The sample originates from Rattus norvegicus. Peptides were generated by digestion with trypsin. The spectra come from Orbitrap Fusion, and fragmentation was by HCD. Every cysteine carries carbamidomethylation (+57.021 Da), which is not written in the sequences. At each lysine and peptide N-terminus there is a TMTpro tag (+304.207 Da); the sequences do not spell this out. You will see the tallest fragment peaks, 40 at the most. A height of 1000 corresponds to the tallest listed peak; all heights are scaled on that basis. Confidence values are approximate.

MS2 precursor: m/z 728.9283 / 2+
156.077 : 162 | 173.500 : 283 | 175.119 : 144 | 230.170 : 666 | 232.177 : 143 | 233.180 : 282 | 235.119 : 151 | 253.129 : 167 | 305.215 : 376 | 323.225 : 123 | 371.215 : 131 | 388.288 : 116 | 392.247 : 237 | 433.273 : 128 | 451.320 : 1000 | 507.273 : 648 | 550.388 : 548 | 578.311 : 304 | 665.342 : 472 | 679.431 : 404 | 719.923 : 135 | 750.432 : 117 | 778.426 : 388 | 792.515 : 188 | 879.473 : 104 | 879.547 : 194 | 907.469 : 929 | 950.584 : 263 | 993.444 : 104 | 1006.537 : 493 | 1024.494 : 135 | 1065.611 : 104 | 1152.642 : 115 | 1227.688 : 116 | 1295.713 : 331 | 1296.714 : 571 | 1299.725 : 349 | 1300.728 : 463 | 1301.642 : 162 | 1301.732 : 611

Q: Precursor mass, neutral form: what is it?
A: 1455.842 Da, calculated as (m/z − 1.00728) × 2.

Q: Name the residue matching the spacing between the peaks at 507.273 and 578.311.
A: The interval measures 71.038 and matches alanine (A), residue mass 71.037.

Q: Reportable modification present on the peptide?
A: Negative.

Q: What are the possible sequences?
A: {"SDASLEVK": "almost certain"}

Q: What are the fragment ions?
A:
305.215: intact tag
392.247: b1
451.320: y1
507.273: b2
550.388: y2
578.311: b3
665.342: b4
679.431: y3
719.923: precursor-H2O²⁺
750.432: a5
778.426: b5
792.515: y4
879.473: a6
879.547: y5
907.469: b6
950.584: y6
1006.537: b7
1065.611: y7

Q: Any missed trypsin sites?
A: Missed cleavages: none.